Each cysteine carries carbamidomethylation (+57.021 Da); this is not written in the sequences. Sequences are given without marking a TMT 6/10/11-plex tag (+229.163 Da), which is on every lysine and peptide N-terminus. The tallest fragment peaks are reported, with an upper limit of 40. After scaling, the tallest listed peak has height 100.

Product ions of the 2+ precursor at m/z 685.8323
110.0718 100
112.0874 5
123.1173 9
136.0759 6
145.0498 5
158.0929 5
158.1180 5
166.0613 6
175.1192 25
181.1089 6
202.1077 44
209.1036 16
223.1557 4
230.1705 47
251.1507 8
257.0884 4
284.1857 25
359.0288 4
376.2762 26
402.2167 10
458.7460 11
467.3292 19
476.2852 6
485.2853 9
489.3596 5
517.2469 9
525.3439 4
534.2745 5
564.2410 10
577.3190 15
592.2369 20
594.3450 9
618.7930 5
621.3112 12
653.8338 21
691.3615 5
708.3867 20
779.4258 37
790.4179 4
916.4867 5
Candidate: GDDW(+3.99)TQM(+15.99)LR - less likely, 25% or none of these - more likely than not, 75%
Observed mass: 1369.650 Da
Peak assignments: 230.1705 is intact tag | 175.1192 is y1 | 653.8338 is precursor-64^2 | 402.2167 is b2 | 517.2469 is b3 | 158.0929 is y1-17 | 112.0874 is immonium R-17 | 790.4179 is y6-64

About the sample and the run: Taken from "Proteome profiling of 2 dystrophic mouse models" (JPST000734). The sample was prepared from Mus musculus. Conditions of this sample: strain: C57BL/6 background; material: tibialis anterior muscle; health: mixed: healthy and Duchenne muscular dystrophy models; multiplexed genotypes: wild type, mdx, mdx52 (3 mice each); fraction: IEF fraction 17. enzyme=trypsin. These are HCD spectra acquired on Q Exactive.